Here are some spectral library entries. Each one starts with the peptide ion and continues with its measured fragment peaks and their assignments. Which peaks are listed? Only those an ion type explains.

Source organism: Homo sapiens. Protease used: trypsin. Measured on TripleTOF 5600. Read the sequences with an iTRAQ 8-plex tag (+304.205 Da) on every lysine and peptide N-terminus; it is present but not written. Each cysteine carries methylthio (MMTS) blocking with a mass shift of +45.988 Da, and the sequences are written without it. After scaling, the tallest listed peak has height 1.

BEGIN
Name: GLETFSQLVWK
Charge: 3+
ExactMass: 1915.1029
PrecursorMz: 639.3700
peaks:
310.683 0.07 y2-NH3++
362.232 0.33 b1
447.318 0.11 a2
451.315 1.00 y1
475.312 0.22 b2
604.357 0.33 b3
637.393 0.71 y2
687.400 0.33 b4-H2O
705.403 0.46 b4
736.459 0.19 y3
852.471 0.17 b5
1049.550 0.07 b7-H2O
END
Reliability: strong